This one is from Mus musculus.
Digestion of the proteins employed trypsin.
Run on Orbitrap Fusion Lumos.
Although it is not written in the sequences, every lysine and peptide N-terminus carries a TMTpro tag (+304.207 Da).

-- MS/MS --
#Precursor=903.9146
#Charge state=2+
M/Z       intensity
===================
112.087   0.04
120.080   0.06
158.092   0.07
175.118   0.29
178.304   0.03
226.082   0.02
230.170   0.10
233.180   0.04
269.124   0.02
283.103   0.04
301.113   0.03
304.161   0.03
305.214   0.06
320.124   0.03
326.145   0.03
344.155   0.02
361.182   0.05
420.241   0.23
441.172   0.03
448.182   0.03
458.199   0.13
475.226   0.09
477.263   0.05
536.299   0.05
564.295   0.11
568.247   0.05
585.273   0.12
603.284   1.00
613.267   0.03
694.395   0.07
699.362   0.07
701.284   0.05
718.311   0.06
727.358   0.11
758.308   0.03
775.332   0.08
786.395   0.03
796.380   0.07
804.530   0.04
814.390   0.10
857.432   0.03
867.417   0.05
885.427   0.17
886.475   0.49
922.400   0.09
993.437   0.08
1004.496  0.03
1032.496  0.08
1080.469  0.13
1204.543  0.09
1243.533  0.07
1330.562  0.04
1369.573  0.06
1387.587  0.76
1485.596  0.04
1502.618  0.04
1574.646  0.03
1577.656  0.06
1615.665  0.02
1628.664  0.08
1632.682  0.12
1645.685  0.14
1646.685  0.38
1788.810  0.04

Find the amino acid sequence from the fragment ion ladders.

For the precursor at m/z 903.9146 in charge state 2+, the neutral mass is 1805.815 Da.

Take water plus a proton (19.018) as the start and read the y series from the C-terminus:
y1 175.118: +156.100 = R
y2 304.161: +129.043 = E
y3 361.182: +57.021 = G
y4 475.226: +114.044 = N
y5 603.284: +128.058 = Q
y6 718.311: +115.027 = D
y7 775.332: +57.021 = G
y8 922.400: +147.068 = F
y9 993.437: +71.037 = A
y10 1080.469: +87.032 = S
y11 1243.533: +163.064 = Y
y12 1330.562: +87.029 = S
y13 1387.587: +57.025 = G
The whole peptide (MH+) lies 419.23 above the last y ion, matching D with the terminal +304.21

b ladder as read from the N-terminus, with a proton (1.007) as the base:
b1 420.241: +419.234 = D with the terminal +304.21
b2 477.263: +57.022 = G
b3 564.295: +87.032 = S
b4 727.358: +163.063 = Y
b5 814.390: +87.032 = S
b6 885.427: +71.037 = A
b7 1032.496: +147.069 = F
b9 1204.543: +172.047 = perhaps D + G (order unknown)

Matched to DGSYSAFGDQNGER, 1805.814 Da calc.

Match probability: 0.99
Explained peaks:
112.087	immonium R-NH3
120.080	immonium F
158.092	y1-NH3
175.118	y1
301.113	GDQ internal
304.161	y2
305.214	tag ion
320.124	FGD internal
344.155	y3-NH3
361.182	y3
420.241	b1
448.182	FGDQ internal
458.199	y4-NH3
475.226	y4
477.263	b2
536.299	a3
564.295	b3
585.273	y5-H2O
603.284	y5
613.267	y11-H2O(2+)
699.362	a4
701.284	y6-NH3
718.311	y6
727.358	b4
758.308	y7-NH3
775.332	y7
786.395	a5
796.380	b5-H2O
814.390	b5
857.432	a6
867.417	b6-H2O
885.427	b6
922.400	y8
993.437	y9
1004.496	a7
1032.496	b7
1080.469	y10
1204.543	b9
1243.533	y11
1330.562	y12
1369.573	y13-H2O
1387.587	y13